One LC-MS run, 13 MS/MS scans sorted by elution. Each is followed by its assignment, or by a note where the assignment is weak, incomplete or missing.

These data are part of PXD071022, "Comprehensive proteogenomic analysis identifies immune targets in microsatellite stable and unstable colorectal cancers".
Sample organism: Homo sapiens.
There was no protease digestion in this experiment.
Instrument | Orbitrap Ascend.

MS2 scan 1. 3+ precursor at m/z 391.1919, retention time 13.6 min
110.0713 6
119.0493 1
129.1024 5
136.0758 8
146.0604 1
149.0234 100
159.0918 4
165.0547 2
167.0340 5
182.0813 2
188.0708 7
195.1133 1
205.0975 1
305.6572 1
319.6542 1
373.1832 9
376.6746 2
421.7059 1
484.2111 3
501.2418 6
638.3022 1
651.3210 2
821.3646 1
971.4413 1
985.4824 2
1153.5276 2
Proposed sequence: RTDQHNSKW
Chance of being right: 99%
Labelled peaks: 110.0713 (immonium H), 159.0918 (immonium W), 205.0975 (y1), 319.6542 (b5²⁺), 373.1832 (b3), 376.6746 (b6²⁺), 484.2111 (b4-NH3), 501.2418 (b4), 638.3022 (b5), 821.3646 (b7-H2O)

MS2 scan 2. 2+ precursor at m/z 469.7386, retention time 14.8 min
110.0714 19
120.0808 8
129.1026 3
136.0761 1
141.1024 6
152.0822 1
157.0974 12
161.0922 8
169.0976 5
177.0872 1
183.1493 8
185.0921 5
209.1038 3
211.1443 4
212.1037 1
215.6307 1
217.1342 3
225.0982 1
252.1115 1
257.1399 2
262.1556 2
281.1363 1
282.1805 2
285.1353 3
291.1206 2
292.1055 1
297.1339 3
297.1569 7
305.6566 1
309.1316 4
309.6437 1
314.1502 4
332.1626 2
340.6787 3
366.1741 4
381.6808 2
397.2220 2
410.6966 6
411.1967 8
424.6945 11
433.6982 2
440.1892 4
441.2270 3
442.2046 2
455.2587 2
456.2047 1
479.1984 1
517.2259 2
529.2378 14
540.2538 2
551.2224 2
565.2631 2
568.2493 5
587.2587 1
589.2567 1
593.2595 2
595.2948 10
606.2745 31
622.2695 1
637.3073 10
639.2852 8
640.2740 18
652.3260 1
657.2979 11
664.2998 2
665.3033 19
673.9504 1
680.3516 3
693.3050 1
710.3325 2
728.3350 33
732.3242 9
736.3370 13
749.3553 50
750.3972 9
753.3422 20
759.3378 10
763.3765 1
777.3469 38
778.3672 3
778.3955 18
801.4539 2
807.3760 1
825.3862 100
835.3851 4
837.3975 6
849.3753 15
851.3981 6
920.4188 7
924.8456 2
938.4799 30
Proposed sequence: LPAQSGSHAA
Chance of being right: 99%
Labelled peaks: 110.0714 (immonium H), 161.0922 (y2), 183.1493 (a2), 211.1443 (b2), 282.1805 (b3), 297.1569 (internal-PAQ), 442.2046 (y5), 529.2378 (y6), 639.2852 (y7-H2O), 640.2740 (y7-NH3), 657.2979 (y7), 728.3350 (y8), 807.3760 (y9-H2O), 825.3862 (y9)

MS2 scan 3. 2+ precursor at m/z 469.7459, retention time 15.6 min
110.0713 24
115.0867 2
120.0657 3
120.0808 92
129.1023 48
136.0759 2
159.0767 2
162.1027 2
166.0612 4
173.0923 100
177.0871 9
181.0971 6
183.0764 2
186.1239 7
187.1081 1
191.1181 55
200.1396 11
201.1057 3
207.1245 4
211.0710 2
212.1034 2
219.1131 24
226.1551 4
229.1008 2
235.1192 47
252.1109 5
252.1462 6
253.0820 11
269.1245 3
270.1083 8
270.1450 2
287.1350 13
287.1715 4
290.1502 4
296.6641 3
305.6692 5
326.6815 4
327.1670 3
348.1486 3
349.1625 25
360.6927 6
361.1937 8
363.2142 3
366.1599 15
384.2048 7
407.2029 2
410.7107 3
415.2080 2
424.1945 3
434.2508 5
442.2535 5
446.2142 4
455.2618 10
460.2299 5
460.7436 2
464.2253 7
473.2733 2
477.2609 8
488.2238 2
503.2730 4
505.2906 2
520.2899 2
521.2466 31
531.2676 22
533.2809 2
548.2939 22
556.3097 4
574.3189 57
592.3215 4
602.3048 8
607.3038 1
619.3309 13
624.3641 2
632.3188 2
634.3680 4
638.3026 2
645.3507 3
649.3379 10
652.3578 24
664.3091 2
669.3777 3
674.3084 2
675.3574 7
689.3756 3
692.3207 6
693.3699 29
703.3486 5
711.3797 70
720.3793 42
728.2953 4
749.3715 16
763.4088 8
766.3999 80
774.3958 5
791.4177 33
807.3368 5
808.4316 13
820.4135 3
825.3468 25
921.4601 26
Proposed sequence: FAAKPHNPG
Chance of being right: 99%
Labelled peaks: 110.0713 (immonium H), 120.0808 (immonium F), 173.0923 (y2), 191.1181 (a2), 200.1396 (internal-AK), 207.1245 (internal-PH-CO), 212.1034 (internal-NP), 219.1131 (b2), 226.1551 (internal-KP), 235.1192 (internal-PH), 252.1109 (internal-HN), 269.1245 (y3-H2O), 270.1083 (y3-NH3), 287.1350 (y3), 290.1502 (b3), 326.6815 (b6²⁺), 349.1625 (internal-PHN), 360.6927 (y7²⁺), 363.2142 (internal-KPH), 424.1945 (y4), 434.2508 (internal-AKPH), 446.2142 (internal-PHNP), 460.7436 (precursor-H2O²⁺), 477.2609 (internal-KPHN), 521.2466 (y5), 624.3641 (a6), 632.3188 (y6-NH3), 649.3379 (y6), 652.3578 (b6), 703.3486 (y7-NH3), 720.3793 (y7), 749.3715 (b7-NH3), 766.3999 (b7), 774.3958 (y8-NH3), 791.4177 (y8)
Likely interfering peptide: MPHPATGKT, 2+, precursor 470.24. Ions: 120.0657 (y1), 229.1008 (b2), 366.1599 (b3), 574.3189 (y6), 692.3207 (b7), 711.3797 (y7), 808.4316 (y8), 820.4135 (b8)

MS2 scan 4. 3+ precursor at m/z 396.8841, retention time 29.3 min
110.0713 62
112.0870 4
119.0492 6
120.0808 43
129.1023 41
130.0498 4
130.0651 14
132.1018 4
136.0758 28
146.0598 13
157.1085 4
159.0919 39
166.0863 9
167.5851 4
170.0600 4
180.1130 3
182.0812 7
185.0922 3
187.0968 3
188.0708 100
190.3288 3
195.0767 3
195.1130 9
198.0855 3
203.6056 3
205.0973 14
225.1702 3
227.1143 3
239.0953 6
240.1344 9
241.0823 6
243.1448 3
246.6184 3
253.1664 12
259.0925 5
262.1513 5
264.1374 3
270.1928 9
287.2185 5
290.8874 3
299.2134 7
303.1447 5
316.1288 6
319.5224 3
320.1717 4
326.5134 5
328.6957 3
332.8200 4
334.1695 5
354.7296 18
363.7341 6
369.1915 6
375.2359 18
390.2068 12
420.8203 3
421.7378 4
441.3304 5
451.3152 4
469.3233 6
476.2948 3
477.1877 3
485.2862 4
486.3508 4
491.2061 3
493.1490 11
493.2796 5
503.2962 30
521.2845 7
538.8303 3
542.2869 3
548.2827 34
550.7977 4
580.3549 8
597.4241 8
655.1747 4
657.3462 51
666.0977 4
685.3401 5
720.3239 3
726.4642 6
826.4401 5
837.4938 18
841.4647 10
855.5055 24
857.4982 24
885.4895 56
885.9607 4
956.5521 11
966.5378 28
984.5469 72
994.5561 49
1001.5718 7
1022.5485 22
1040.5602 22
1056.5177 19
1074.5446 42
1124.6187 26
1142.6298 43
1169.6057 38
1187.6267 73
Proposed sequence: RLKAKEEEW
Chance of being right: 99%
Labelled peaks: 112.0870 (immonium R-NH3), 159.0919 (immonium W), 205.0973 (y1), 253.1664 (b2-NH3), 270.1928 (b2), 299.2134 (b5²⁺), 316.1288 (y2-H2O), 354.7296 (b6-H2O²⁺), 363.7341 (b6²⁺), 441.3304 (a4), 451.3152 (b4-H2O), 469.3233 (b4), 597.4241 (b5), 720.3239 (y5), 726.4642 (b6), 837.4938 (b7-H2O), 855.5055 (b7), 956.5521 (a8), 966.5378 (b8-H2O), 984.5469 (b8)

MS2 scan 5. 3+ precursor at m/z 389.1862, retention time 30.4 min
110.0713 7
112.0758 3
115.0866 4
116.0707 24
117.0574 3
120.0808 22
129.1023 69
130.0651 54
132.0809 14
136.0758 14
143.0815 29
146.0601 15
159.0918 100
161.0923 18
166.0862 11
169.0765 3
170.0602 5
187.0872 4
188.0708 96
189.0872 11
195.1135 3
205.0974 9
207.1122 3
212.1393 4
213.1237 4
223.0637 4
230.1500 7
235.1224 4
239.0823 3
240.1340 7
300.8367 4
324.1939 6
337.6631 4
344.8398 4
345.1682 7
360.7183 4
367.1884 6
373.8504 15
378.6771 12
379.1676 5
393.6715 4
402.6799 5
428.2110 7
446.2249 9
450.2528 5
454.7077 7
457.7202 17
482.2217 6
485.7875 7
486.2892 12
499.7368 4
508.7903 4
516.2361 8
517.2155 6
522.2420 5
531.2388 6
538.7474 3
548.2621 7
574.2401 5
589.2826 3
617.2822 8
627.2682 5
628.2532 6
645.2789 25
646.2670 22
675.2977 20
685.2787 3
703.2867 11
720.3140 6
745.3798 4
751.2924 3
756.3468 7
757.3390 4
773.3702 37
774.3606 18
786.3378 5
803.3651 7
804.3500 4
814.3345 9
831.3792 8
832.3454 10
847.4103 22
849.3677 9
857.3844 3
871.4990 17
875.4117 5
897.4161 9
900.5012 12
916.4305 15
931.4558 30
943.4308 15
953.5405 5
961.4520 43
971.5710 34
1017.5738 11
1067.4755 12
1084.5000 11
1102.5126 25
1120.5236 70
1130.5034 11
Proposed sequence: STKEMRNNW
Chance of being right: 99%
Labelled peaks: 161.0923 (a2), 187.0872 (y1-H2O), 189.0872 (b2), 205.0974 (y1), 367.1884 (b6²⁺), 428.2110 (b4-H2O), 446.2249 (b4), 516.2361 (internal-MRNN), 531.2388 (internal-EMRN), 589.2826 (y4), 832.3454 (y6-NH3), 847.4103 (b7), 849.3677 (y6), 961.4520 (b8)

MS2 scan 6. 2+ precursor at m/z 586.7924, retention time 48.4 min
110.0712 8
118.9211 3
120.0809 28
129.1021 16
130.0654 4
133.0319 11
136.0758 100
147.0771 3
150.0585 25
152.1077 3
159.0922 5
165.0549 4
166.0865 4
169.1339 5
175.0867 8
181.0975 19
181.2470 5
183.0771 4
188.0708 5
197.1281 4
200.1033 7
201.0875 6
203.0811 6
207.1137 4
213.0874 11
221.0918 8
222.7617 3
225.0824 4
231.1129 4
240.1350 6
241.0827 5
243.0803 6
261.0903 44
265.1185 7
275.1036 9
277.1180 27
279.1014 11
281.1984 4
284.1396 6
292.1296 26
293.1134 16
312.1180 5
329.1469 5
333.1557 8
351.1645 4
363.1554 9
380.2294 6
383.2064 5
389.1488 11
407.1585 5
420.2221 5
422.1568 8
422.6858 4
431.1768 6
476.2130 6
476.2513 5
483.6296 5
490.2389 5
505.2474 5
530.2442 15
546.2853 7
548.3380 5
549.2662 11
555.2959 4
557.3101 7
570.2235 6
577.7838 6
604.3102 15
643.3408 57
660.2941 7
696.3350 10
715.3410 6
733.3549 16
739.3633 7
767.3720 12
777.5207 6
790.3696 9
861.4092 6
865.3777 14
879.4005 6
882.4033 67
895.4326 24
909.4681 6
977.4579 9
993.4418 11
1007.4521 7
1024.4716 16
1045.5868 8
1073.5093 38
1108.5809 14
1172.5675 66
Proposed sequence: VPWM[+15.9949]PPGKSSA
Chance of being right: 90%
Labelled peaks: 159.0922 (immonium W), 169.1339 (a2), 197.1281 (b2), 383.2064 (b3), 490.2389 (b9-NH3²⁺), 530.2442 (b4), 546.2853 (y6), 577.7838 (precursor-H2O²⁺), 643.3408 (y7), 790.3696 (y8), 909.4681 (b8), 1073.5093 (y10), 1172.5675 (precursor)

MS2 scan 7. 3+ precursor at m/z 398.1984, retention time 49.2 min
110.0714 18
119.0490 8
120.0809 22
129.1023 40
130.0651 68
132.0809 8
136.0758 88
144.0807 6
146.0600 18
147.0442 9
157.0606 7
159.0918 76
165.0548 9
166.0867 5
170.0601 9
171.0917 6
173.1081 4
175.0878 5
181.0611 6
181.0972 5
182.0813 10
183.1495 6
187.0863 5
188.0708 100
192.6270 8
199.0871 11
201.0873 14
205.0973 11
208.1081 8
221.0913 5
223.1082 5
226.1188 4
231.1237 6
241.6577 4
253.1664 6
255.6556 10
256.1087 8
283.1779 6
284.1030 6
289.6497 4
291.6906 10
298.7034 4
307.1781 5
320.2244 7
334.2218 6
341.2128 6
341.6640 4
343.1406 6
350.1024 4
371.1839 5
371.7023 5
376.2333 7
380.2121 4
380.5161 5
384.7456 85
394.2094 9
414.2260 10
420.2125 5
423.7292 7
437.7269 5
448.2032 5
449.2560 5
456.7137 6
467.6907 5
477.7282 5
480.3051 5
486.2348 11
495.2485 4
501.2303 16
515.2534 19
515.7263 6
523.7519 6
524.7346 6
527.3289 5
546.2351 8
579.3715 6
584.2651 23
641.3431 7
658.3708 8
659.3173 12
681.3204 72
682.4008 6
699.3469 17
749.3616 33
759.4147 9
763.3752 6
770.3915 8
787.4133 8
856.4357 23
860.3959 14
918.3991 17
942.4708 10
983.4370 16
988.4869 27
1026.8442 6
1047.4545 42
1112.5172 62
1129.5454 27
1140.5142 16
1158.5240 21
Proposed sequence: KLREMESNW
Chance of being right: 99%
Labelled peaks: 159.0918 (immonium W), 187.0863 (y1-H2O), 205.0973 (y1), 255.6556 (b4-NH3²⁺), 394.2094 (b6²⁺), 437.7269 (b7²⁺), 467.6907 (y7-NH3²⁺), 486.2348 (b8-NH3²⁺), 527.3289 (b4), 641.3431 (b5-NH3), 658.3708 (b5), 759.4147 (a6), 770.3915 (b6-NH3), 787.4133 (b6), 856.4357 (b7-H2O), 988.4869 (b8), 1047.4545 (y8-NH3)

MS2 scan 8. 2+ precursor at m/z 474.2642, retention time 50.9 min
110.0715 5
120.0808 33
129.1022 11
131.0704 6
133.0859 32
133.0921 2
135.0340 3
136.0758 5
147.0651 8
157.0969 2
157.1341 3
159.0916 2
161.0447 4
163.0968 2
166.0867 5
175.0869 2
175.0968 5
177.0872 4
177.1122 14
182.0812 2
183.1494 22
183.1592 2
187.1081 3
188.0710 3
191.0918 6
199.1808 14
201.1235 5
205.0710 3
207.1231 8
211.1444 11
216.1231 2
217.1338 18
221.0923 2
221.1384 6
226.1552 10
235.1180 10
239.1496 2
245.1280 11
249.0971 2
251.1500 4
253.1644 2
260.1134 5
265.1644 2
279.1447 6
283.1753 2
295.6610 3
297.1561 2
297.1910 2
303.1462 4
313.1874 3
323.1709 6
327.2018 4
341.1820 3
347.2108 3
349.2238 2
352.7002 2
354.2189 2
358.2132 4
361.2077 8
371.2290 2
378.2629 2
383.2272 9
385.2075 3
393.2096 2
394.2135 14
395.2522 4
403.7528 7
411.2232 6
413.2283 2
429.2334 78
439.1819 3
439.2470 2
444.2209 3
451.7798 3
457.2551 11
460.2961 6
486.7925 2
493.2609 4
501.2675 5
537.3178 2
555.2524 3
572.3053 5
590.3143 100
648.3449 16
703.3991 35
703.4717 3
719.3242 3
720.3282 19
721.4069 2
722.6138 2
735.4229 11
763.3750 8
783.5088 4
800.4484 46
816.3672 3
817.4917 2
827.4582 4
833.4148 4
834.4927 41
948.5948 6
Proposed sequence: FPLPKSTSA
Chance of being right: 95%
Labelled peaks: 120.0808 (immonium F), 177.0872 (y2), 217.1338 (a2), 245.1280 (b2), 283.1753 (b5-H2O²⁺), 295.6610 (y6²⁺), 313.1874 (internal-PKS), 358.2132 (b3), 493.2609 (y5), 501.2675 (internal-PKSTS), 572.3053 (y6-H2O), 590.3143 (y6), 703.3991 (y7), 800.4484 (y8)

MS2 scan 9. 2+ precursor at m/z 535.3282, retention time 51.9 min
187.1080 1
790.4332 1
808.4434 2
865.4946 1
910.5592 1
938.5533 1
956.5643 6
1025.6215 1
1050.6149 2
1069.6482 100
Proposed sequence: SRRPQVTLL
Chance of being right: 60%
Labelled peaks: 808.4434 (b7-NH3), 910.5592 (a8), 938.5533 (b8), 1069.6482 (precursor)

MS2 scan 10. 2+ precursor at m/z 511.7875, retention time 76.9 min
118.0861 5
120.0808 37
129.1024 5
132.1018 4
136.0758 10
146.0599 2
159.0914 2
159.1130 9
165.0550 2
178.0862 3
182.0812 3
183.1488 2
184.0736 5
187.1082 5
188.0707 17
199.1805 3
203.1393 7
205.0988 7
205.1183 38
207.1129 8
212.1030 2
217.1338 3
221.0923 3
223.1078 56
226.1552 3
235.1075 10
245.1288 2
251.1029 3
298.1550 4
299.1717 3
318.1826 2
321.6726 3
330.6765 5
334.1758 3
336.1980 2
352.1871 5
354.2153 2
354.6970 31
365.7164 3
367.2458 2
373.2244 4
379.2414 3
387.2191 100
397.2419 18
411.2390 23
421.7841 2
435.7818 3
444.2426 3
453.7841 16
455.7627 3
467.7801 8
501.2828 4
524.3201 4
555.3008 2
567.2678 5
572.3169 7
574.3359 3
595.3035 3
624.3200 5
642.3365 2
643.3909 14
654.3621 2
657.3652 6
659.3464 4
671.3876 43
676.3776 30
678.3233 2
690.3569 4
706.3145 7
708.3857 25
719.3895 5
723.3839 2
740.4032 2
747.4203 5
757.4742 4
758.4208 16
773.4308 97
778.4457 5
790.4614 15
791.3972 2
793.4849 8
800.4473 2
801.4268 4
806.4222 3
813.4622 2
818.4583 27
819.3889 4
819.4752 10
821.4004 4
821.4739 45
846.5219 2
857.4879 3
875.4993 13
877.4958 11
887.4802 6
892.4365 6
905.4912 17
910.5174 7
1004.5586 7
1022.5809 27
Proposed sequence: FPKQAVFSV
Chance of being right: 99%
Labelled peaks: 118.0861 (y1), 120.0808 (immonium F), 187.1082 (y2-H2O), 205.1183 (y2), 217.1338 (a2), 245.1288 (b2), 299.1717 (internal-QAV), 318.1826 (internal-AVF), 334.1758 (y3-H2O), 336.1980 (b6²⁺), 352.1871 (y3), 354.2153 (internal-PKQ), 373.2244 (b3), 444.2426 (b8-H2O²⁺), 501.2828 (b4), 524.3201 (internal-PKQAV), 572.3169 (b5), 643.3909 (a6), 654.3621 (b6-NH3), 671.3876 (b6), 778.4457 (y7), 790.4614 (a7), 800.4473 (b7-H2O), 801.4268 (b7-NH3), 818.4583 (b7), 857.4879 (y8-H2O), 875.4993 (y8), 877.4958 (a8), 887.4802 (b8-H2O), 905.4912 (b8)

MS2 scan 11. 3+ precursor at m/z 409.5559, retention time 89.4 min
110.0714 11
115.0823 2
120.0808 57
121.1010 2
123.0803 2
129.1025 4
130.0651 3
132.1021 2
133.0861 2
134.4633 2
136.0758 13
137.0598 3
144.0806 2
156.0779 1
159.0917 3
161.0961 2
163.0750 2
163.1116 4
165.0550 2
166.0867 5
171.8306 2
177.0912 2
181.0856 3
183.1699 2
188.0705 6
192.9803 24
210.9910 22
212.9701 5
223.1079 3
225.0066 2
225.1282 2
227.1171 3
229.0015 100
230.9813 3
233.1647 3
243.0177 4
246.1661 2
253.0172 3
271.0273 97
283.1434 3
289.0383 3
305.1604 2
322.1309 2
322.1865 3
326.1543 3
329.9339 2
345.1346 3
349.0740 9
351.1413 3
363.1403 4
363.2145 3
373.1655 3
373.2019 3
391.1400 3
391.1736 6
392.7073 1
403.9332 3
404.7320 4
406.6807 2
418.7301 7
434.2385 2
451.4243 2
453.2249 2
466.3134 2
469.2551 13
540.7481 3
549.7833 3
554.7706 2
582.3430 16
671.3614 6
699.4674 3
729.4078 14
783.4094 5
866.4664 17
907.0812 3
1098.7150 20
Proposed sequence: KTMHFLFRF
Chance of being right: 99%
Labelled peaks: 110.0714 (immonium H), 120.0808 (immonium F), 166.0867 (y1), 305.1604 (y2-NH3), 322.1865 (y2), 469.2551 (y3), 549.7833 (y8²⁺), 582.3430 (y4), 729.4078 (y5), 866.4664 (y6)

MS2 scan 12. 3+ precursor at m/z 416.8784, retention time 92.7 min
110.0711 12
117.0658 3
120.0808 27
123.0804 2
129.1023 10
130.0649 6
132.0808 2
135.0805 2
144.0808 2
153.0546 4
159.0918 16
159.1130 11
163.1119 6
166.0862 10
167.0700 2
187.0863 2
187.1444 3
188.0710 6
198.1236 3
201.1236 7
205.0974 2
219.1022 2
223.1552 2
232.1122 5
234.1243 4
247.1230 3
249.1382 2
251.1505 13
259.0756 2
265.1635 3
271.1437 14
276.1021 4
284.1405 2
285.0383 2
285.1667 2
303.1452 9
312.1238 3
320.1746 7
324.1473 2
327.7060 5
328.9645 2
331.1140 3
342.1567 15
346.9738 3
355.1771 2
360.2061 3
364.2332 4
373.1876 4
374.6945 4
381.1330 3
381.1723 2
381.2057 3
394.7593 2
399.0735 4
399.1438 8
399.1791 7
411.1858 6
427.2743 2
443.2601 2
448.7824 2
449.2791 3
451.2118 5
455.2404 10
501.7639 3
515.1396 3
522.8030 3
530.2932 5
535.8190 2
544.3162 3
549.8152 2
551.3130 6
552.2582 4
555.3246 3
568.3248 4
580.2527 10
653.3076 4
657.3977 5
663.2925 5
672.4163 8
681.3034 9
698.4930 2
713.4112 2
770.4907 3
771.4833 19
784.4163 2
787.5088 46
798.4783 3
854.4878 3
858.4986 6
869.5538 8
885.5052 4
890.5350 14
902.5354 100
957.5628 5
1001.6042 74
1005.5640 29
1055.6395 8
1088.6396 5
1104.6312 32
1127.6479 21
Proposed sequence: YRMETILHW
Chance of being right: 90%
Labelled peaks: 110.0711 (immonium H), 159.0918 (immonium W), 187.0863 (y1-H2O), 205.0974 (y1), 303.1452 (b2-NH3), 320.1746 (b2), 324.1473 (y2-H2O), 342.1567 (y2), 451.2118 (b3), 455.2404 (y3), 552.2582 (a4), 568.3248 (y4), 580.2527 (b4), 653.3076 (a5), 663.2925 (b5-H2O), 681.3034 (b5)

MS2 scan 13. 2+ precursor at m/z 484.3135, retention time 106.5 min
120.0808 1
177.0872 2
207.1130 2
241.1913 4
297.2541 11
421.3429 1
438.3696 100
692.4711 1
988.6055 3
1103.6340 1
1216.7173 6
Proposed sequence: VPLLIVGVSA
Chance of being right: 60%
Labelled peaks: 177.0872 (y2), 692.4711 (b7)